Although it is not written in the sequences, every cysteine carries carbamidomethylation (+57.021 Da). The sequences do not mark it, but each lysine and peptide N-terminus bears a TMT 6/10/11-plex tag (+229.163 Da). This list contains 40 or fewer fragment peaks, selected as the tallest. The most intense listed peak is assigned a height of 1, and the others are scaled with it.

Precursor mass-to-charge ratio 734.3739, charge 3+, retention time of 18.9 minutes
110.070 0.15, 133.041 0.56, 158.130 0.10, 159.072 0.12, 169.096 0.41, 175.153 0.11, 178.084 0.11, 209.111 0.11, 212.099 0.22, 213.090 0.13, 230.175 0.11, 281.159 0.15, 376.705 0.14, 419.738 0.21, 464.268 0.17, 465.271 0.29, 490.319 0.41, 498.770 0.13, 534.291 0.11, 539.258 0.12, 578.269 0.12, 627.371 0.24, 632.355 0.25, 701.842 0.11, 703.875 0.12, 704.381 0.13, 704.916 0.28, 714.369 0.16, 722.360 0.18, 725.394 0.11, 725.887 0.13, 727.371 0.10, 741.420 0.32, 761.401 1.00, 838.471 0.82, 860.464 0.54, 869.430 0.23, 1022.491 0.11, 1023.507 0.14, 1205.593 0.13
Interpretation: YAPAEVCGGAGTPNHNK [0.99]
Modified residues: only the fixed ones
Chemical formula: C89[13C]8H151N25[15N]2O29S
Error: -4.6 ppm
Neutral mass: 2200.100 Da
Order taken from the database: Y1-A2, P3-A4, C7-G9, G11-T12, N16-K17
Annotation: b5 at 761.401, y5 at 838.471, imm C(cam) at 133.041, b6 at 860.464, y2 at 490.319, internal-AP at 169.096, y4 at 741.420, b4 at 632.355, y3 at 627.371, y15++ at 869.430, y5++ at 419.738, b2 at 464.268, imm H at 110.070, y7++ at 498.770, b10 at 1205.593, y8++ at 534.291

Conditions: Sample conditions: organism: Haematococcus pluvialis; material: extracellular vesicles from culture medium; treatment: high light (350 µmol/m2/s) and sodium acetate (45 mM) stress; extract: exosome protein extraction kit, tryptic peptides; method: TMT labelling, HPLC fractionation, LC-MS/MS. Enzyme: trypsin.